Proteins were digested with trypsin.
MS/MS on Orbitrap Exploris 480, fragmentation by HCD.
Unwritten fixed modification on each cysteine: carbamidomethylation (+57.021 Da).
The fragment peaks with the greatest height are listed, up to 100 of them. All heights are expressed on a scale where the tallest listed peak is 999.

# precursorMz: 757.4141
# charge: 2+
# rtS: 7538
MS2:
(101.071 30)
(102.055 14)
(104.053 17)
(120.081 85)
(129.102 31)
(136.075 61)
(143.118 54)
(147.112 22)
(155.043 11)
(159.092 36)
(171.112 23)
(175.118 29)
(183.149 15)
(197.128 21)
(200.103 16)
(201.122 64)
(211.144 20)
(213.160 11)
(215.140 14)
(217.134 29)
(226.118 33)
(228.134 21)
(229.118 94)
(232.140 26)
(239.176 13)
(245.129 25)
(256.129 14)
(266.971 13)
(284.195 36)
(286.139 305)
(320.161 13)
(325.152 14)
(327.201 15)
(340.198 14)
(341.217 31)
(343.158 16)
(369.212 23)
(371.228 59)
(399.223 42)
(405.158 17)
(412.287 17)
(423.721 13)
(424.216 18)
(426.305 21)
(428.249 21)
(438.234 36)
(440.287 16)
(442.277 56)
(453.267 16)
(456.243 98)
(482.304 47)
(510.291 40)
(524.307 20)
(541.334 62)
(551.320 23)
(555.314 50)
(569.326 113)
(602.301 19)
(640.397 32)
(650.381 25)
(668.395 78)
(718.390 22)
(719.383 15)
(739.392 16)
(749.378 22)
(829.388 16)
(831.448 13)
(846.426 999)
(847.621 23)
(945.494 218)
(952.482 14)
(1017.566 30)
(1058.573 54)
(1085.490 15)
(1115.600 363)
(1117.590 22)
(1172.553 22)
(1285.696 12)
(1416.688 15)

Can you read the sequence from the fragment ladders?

Precursor m/z 757.4141 at 2+ works out to 1512.814 Da neutral mass.

y series read C-terminus first; origin at water plus a proton (19.018):
y1 175.118: +156.100 = R
y2 232.140: +57.022 = G
y4 442.277: +210.137 = a gap that fits L/I + P (order open)
y5 602.301: +160.024 = C(+57.02)
y6 749.378: +147.077 = F
y7 846.426: +97.048 = P
y8 945.494: +99.068 = V
y9 1058.573: +113.079 = L/I
y10 1115.600: +57.027 = G
y12 1285.696: +170.096 = a gap that fits A + V, or G + L/I (order open)
The whole peptide (MH+) lies 228.12 above the last y ion, matching a gap that fits D + L/I, or E + V (order open)

b ladder, starting at 1.007 for a proton, read from the N-terminus:
b2 229.118: +228.111 = a gap that fits D + L/I, or E + V, or M + P (order open)
b3 286.139: +57.021 = G
b4 399.223: +113.084 = L/I
b5 456.243: +57.020 = G
b6 569.326: +113.083 = L/I
b7 668.395: +99.069 = V

From these steps alone: [228.111]GLGLVPFC[210.137]GR. L is written for L/I.

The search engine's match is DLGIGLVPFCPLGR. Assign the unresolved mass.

DL accounts for the 228.111 gap (calc. 228.111).
PL accounts for the 210.137 gap (calc. 210.137).
The peptide's calculated mass is 1512.812 Da.

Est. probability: 99%
Fragment assignments: 120.08 is immonium F, 143.12 is int LG-CO, 171.11 is int LG, 175.12 is y(1)+, 183.15 is int PL-CO, 197.13 is int VP, 201.12 is a(2)+, 211.14 is int PL, 213.16 is int LV, 217.13 is int PF-CO, 228.13 is int GIG, 229.12 is b(2)+, 232.14 is y(2)+, 245.13 is int PF, 284.20 is int LGI, 286.14 is b(3)+, 341.22 is int LGIG, 371.23 is a(4)+, 399.22 is b(4)+, 405.16 is int PFC, 423.72 is y(7)++, 428.25 is a(5)+, 438.23 is b(5)-H2O+, 442.28 is y(4)+, 456.24 is b(5)+, 541.33 is a(6)+, 551.32 is b(6)-H2O+, 569.33 is b(6)+, 602.30 is y(5)+, 640.40 is a(7)+, 650.38 is b(7)-H2O+, 668.40 is b(7)+, 749.38 is y(6)+, 846.43 is y(7)+, 945.49 is y(8)+, 1058.57 is y(9)+, 1115.60 is y(10)+, 1285.70 is y(12)+